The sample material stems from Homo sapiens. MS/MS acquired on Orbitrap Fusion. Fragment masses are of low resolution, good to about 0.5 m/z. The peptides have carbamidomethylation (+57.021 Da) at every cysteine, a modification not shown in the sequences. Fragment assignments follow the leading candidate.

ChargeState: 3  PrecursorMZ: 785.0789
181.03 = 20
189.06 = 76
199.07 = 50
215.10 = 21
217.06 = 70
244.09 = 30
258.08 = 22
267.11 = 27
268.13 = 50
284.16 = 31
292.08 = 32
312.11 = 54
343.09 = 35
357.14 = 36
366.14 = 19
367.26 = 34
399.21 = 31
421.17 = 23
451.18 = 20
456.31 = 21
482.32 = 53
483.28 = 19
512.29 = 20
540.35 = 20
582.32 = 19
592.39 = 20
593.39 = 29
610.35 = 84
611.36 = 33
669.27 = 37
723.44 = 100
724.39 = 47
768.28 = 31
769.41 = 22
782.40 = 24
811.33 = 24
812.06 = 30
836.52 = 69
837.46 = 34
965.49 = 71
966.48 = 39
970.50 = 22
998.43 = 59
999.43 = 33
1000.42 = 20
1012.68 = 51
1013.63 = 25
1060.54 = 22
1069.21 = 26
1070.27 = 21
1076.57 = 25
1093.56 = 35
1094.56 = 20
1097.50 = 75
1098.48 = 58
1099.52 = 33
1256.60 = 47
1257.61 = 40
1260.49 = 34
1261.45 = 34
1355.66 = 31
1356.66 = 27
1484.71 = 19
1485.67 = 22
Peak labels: y2 +LK(+8.01) (268.13); y3 +V (367.26); y4 +D (482.32); y5 +Q (610.35); y6 +I (723.44); y7 +L (836.52); y8 +E (965.49); y9 +Q (1093.56); y10 +Y (1256.60); y11 +V (1355.66); y12 +E (1484.71); y13^2 +H (811.33); y17^2 (1012.68); y18^2 +L (1069.21); b2 +DT (217.06); b9 (998.43); b10 +V (1097.50); b11 +Y (1260.49); y5-H2O (592.39); y5-NH3 (593.39); y9-NH3 (1076.57); b2-H2O (199.07); b3-H2O (312.11); b10-H2O^2 (540.35); a2 (189.06); a9 (970.50); y18-NH3^2 or y18-H2O^2 (1060.54); y4 iso1 (483.28); y5 iso1 (611.36); y6 iso1 (724.39); y7 iso1 (837.46); y8 iso1 (966.48); b9 iso1 (999.43); y9 iso1 (1094.56); b10 iso1 (1098.48); y10 iso1 (1257.61); y11 iso1 (1356.66); y12 iso1 (1485.67)
Peptide candidates:
1. DTLSMAIHEVYQELIQDVLK(+8.01) - 0.99
PTMs: a heavy SILAC label on K20
Monoisotopic mass: 2352.2126 Da
Precursor error: +0.9 ppm
Matched intensity: 70%
Observed mass: 2352.215 Da